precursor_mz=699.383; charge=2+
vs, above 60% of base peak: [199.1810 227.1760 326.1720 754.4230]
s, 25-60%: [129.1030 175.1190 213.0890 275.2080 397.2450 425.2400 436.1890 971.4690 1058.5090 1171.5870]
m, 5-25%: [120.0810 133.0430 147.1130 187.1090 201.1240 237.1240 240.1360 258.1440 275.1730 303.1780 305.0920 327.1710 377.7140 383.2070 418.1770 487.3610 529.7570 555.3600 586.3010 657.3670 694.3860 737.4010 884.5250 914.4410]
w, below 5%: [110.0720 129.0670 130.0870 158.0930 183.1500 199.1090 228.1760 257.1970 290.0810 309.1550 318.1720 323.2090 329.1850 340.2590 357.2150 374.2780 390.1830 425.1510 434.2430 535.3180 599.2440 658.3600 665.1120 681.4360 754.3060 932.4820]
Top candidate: LILSGC[+57.0215]PPKEQR
How sure: high, 99%
Mods: carbamidomethylation on C6; Intensity explained: 56%; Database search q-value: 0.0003; Protein's organism: Neurospora crassa; Neutral mass: 1396.751 Da
Marked peaks: imm(C(cam)) (133.04), y(1)-NH3 (158.09), y(1) (175.12), a(2) (199.18), int LS (201.12), b(2) (227.18), int KE-H2O (240.14), int KE (258.14), y(2) (303.18), int SGC[+57.0215] (305.09), int PPK (323.21), b(3) (340.26), y(6)++ (377.71), int LSGC[+57.0215] (418.18), y(9)++ (529.76), y(10)++ (586.30), y(5) (657.37), y(6)-NH3 (737.40), y(6) (754.42), y(7) (914.44), y(8) (971.47), y(9) (1058.51), y(10) (1171.59)

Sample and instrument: In terms of species, the sample is from Neurospora crassa. Experimental condition: strain: FGSC 2489; genotype: wild type; medium: Vogel's salts, pre-grown on 2% sucrose; treatment: cellobiose; dose: 0.5%; time: 2 minute. Digested with trypsin. Measured on Q Exactive.